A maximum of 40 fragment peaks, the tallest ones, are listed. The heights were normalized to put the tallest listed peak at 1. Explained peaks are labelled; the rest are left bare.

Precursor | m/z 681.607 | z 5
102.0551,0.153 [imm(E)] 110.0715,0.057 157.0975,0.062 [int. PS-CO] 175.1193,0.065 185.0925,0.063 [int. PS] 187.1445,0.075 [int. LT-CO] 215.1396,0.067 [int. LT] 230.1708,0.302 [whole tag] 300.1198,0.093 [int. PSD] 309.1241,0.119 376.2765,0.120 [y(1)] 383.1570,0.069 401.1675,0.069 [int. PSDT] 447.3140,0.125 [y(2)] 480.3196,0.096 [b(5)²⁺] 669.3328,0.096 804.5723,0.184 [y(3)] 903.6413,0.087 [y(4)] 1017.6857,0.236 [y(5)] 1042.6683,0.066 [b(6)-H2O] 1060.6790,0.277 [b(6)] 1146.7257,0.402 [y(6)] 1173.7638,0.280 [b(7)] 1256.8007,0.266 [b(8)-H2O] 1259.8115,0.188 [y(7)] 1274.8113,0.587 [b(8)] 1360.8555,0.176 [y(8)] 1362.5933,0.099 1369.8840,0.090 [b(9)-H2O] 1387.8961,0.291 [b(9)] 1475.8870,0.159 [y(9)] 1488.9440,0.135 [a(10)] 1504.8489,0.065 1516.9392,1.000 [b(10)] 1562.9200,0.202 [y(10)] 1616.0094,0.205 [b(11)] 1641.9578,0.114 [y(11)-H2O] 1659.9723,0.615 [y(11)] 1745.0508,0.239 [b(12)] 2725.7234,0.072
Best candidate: (+229.16)-TLTGK(+229.16)TITLEVEPSDTIENVK(+229.16)AK(+229.16) (confidence 99%)
Mods: a TMT 6/10/11-plex tag on the N-terminus, a TMT 6/10/11-plex tag on K5, a TMT 6/10/11-plex tag on K21 and a TMT 6/10/11-plex tag on K23
Chemical formula: C140[13C]16H267N31[15N]4O47
Calculated monoisotopic mass: 3402.9997 Da
Backbone bonds with an ion: 18 of 22

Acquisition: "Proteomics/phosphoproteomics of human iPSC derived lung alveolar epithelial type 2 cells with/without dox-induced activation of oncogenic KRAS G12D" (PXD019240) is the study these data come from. Sample species: Homo sapiens. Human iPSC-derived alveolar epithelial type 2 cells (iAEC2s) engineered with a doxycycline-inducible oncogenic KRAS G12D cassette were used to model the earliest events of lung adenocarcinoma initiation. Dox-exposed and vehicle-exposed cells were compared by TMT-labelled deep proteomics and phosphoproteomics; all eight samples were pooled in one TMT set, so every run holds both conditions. Experimental condition: strain: iPSC line with NKX2-1 GFP and SFTPC tdTomato reporters; material: iPSC-derived alveolar epithelial type 2 cells; genotype: doxycycline-inducible KRAS G12D in AAVS1; extract: whole proteome; tmt mix: doxycycline vs vehicle. For digestion, trypsin was used. Instrument = Q Exactive HF-X. Fragments with a clear isotope pattern were recalculated as singly charged ions.